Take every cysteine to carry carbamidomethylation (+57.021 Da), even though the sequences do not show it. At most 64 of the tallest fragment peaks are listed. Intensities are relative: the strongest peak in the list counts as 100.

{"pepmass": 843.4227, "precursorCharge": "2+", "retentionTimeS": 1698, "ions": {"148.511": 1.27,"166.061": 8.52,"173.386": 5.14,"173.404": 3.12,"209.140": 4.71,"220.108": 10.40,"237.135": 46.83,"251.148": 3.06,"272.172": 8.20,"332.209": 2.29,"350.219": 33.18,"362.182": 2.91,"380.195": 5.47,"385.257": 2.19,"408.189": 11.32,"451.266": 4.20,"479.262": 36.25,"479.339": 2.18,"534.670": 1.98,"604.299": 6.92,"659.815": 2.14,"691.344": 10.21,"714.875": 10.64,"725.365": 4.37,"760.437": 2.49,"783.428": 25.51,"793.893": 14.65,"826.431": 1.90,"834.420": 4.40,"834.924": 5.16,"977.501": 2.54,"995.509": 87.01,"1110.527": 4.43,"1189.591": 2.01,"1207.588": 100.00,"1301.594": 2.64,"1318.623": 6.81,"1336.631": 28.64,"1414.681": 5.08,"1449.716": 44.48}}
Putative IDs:
#1 VHLEPDPDGGFHIPR [0.99]
Elemental formula: C76H112N22O22
Calculated monoisotopic mass: 1684.8322 Da
Error: -0.8 ppm
Cleavages seen: 9 of 14
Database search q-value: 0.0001
Protein: Peroxiredoxin OsmC (osmC, A0A0D8FQ95)
Protein positions: 85-99
Taxon: Ferrimicrobium acidiphilum
Neutral mass: 1684.831 Da
Peak identities: y2 (272.172); y3 (385.257); y7 (783.428); y9 (995.509); y10 (1110.527); y11 (1207.588); y11^2+ (604.299); y12 (1336.631); y13 (1449.716); y13^2+ (725.365); y14^2+ (793.893); b2 (237.135); b3 (350.219); b4 (479.262); b6 (691.344); b12 (1301.594); b13 (1414.681); y9-H2O (977.501); y12-H2O (1318.623); y12-H2O^2+ (659.815); b3-H2O (332.209); a2 (209.140); a4 (451.266); prec-H2O^2+ (834.420); int(HLE-H2O) (362.182); int(HLE) (380.195); prec-H2O^2+ isotope (834.924)

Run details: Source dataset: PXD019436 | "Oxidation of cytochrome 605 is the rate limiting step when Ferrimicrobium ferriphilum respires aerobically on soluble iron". Origin (species): Ferrimicrobium acidiphilum DSM 19497. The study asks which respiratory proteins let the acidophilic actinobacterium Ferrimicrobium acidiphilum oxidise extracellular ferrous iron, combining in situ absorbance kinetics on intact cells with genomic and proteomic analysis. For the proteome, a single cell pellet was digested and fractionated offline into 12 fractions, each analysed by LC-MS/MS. Sample conditions: run type: fraction series; strain: DSM 19497; material: cells; fraction: basic reverse phase fraction 08. For digestion, trypsin was used. The fragmentation method was HCD, and the measurements were made on Orbitrap Fusion.